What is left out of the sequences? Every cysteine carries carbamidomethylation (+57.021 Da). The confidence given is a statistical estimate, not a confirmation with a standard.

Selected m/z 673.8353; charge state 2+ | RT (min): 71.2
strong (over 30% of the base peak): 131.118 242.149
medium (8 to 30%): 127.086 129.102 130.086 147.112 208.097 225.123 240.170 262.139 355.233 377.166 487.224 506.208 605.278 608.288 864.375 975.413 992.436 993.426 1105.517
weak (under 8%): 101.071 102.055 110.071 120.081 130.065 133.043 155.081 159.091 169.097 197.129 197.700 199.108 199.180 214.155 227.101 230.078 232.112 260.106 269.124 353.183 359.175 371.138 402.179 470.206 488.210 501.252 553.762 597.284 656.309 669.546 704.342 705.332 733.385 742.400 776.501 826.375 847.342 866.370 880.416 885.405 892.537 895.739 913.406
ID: LQIQCVVEDDK
Confidence: almost certain
Theoretical neutral mass: 1345.6548 Da; Error: +1.0 ppm; Intensity explained: 62%; Bonds covered: 9 of 10; Order not shown by the fragments: L1-Q2
Matched peaks: imm. Q (101.071); imm. E (102.055); y1-H2O (129.102); y1-NH3 (130.086); imm. C(cam) (133.043); y1 (147.112); a2 (214.155); b2-NH3 (225.123); int CV-CO (232.112); b2 (242.149); int CV (260.106); y2 (262.139); b3 (355.233); int CVV (359.175); y3 (377.166); int IQC (402.179); y8-NH3^2 (488.210); y4 (506.208); y5 (605.278); y10-H2O^2 (608.288); y6 (704.342); y7-NH3 (847.342); y7 (864.375); y8-NH3 (975.413); y8 (992.436); y9 (1105.517)

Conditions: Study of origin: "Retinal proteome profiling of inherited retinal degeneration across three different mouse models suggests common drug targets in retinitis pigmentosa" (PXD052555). The biological material was derived from Mus musculus. Recorded for this sample: material: retina; genotype: Pde6b rd10 homozygous; health: retinitis pigmentosa model; time: postnatal day 38; setting: dark rearing to postnatal day 28, then cyclic light rearing for 9 days; sex: female. Protease used: trypsin. The instrument in this experiment was Q Exactive; ions were fragmented by HCD.